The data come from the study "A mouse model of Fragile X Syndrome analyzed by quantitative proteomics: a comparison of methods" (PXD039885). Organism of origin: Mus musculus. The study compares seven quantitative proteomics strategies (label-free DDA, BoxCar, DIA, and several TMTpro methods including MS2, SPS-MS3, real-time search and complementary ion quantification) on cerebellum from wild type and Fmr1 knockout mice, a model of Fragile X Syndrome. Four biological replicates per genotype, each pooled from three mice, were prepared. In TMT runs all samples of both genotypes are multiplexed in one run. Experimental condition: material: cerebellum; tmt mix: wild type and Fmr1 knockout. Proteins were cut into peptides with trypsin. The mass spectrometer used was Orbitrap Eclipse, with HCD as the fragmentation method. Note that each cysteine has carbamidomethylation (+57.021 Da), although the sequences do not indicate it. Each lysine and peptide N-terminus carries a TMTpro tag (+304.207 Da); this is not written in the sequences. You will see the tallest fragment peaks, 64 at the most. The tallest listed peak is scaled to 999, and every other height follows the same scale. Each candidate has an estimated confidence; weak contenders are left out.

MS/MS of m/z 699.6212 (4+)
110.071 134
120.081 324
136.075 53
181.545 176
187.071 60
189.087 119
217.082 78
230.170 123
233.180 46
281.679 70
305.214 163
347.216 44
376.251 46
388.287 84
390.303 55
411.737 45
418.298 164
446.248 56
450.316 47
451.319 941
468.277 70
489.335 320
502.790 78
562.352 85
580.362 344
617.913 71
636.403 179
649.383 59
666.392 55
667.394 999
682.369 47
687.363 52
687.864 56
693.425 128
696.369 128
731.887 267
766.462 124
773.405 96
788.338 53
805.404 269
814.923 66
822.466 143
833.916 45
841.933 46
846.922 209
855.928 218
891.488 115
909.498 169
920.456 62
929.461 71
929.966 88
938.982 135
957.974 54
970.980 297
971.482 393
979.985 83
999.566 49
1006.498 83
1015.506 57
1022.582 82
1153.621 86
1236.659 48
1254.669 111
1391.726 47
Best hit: LAFGESLMTHAM[+15.9949]TFTAVSEK
Confidence in the match: near certain, 99%
Mods: oxidation on M12; Elemental formula: C112[13C]14H201N25[15N]4O37S2; Monoisotopic mass: 2794.4531 Da; Precursor mass error: +0.9 ppm; Cleavages seen: 19 of 19; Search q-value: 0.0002; Stretches of unproven order: none
What each peak is:
110.071 134 immonium H
120.081 324 immonium F
136.075 53 ?
181.545 176 ?
187.071 60 internal GE
189.087 119 internal ES-CO
217.082 78 internal ES
230.170 123 ?
233.180 46 ?
281.679 70 y2-H2O++
305.214 163 tag ion
347.216 44 ?
376.251 46 ?
388.287 84 ?
390.303 55 a1
411.737 45 ?
418.298 164 b1
446.248 56 ?
450.316 47 ?
451.319 941 y1
468.277 70 ?
489.335 320 b2
502.790 78 ?
562.352 85 y2-H2O
580.362 344 y2
617.913 71 ?
636.403 179 b3
649.383 59 y3-H2O
666.392 55 ?
667.394 999 y3
682.369 47 ?
687.363 52 b10-H2O++
687.864 56 b10-H2O++ isotope
693.425 128 b4
696.369 128 b10++
731.887 267 b11++
766.462 124 y4
773.405 96 ?
788.338 53 ?
805.404 269 b12++
814.923 66 ?
822.466 143 b5
833.916 45 ?
841.933 46 ?
846.922 209 b13-H2O++
855.928 218 b13++
891.488 115 b6-H2O
909.498 169 b6
920.456 62 b14-H2O++
929.461 71 b14++
929.966 88 b14++ isotope
938.982 135 ?
957.974 54 ?
970.980 297 b15-H2O++
971.482 393 b15-H2O++ isotope
979.985 83 b15++
999.566 49 ?
1006.498 83 b16-H2O++
1015.506 57 b16++
1022.582 82 b7
1153.621 86 b8
1236.659 48 b9-H2O
1254.669 111 b9
1391.726 47 b10